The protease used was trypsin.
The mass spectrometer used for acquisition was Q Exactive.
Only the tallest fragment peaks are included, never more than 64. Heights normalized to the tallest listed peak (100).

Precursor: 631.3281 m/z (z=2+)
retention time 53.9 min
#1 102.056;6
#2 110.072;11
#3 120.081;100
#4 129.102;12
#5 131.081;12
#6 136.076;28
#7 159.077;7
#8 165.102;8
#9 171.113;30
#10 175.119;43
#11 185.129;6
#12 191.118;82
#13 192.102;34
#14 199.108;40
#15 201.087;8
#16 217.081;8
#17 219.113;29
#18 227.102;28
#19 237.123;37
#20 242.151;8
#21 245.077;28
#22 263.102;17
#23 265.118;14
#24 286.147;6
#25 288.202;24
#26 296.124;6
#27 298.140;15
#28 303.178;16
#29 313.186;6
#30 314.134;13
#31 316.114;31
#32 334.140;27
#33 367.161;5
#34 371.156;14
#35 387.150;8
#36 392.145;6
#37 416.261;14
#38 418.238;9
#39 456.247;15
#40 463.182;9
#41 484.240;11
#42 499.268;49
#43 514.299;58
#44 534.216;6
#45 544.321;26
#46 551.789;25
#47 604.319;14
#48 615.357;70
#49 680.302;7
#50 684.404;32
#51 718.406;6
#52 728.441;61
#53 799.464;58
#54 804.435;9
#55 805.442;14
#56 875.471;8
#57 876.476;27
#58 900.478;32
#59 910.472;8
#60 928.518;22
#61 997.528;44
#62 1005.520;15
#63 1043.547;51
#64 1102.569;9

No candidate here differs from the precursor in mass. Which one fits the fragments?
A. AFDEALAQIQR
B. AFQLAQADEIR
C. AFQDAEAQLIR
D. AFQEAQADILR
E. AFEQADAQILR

Chosen: A (AFDEALAQIQR). b and y ions matched: 12 for A, 4 for B, 4 for C, 4 for D and 4 for E.

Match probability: 99%
Interpreted peaks:
ion	m/z
immonium F	120.081
a2	191.118
y5	615.357
y6	728.441
y9	1043.547
y1	175.119
DEA internal	316.114
b2	219.113
DE internal	245.077
b3	334.140
y4	544.321
y8	928.518
FD internal	263.102
y2	303.178
y8-NH3 2+	456.247
y3	416.261
b4	463.182
EA internal	201.087
QI internal	242.151
DE-CO internal	217.081
AL internal	185.129
b5	534.216
LAQ internal	313.186
FDE internal	392.145
y2-NH3	286.147
immonium E	102.056